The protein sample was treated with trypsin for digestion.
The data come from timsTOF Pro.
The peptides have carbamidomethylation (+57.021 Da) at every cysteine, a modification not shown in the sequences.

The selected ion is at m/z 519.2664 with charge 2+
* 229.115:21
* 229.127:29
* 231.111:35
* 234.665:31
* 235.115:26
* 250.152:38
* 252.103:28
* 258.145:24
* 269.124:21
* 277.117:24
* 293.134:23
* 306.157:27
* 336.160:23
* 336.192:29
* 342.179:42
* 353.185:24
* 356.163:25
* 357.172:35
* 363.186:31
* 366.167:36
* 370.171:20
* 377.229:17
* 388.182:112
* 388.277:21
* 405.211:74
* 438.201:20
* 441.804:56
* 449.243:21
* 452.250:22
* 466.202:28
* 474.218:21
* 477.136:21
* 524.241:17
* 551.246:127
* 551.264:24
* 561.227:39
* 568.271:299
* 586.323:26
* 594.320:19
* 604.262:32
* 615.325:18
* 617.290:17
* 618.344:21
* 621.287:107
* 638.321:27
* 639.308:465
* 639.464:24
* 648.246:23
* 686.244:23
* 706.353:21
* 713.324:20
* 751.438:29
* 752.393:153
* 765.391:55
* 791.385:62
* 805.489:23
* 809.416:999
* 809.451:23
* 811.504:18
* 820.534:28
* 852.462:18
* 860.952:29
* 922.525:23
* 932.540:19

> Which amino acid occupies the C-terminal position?
Arginine (R)

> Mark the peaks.
b2 229.115, a3 258.145, y3-NH3 388.182, y3 405.211, b5-H2O 452.250, y4-NH3 551.246, y4 568.271, y5 639.308, y6 752.393, y7 809.416

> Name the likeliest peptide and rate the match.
{"DIGLAYTER": 0.99}

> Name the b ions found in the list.
b2.

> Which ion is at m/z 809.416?
The ion observed at m/z 809.416 is y7. It represents the last 7 residues (GLAYTER), charge 1+.